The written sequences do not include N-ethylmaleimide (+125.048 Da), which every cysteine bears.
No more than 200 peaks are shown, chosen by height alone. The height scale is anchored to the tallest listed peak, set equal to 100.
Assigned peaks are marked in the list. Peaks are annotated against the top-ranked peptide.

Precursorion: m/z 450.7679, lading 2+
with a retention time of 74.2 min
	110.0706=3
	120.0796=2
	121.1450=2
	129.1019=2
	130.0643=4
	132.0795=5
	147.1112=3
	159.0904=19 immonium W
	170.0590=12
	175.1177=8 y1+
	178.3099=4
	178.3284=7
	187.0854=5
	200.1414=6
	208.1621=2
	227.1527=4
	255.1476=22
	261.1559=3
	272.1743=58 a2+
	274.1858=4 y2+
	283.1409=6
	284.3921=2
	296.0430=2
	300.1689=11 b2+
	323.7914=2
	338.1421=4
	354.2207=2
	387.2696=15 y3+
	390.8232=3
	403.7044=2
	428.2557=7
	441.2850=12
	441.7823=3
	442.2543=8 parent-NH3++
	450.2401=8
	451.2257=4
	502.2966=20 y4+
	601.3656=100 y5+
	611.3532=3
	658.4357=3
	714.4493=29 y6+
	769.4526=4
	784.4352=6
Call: WIVDLVR, probability 0.99
Mods: none | Molecular formula: C43H69N11O10 | Intensity explained: 63% | Bond coverage: 6 of 6 | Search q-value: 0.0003 | Observed mass: 899.521 Da | Order taken from the database: none

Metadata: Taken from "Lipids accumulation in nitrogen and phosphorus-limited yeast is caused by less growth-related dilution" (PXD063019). Species in the dataset: Yarrowia lipolytica and Rhodotorula toruloides. Sample conditions: strain: IFO0880; material: cells; method: label-free data-dependent acquisition, Orbitrap Fusion Lumos. Protease: trypsin. Fragmentation mode: HCD.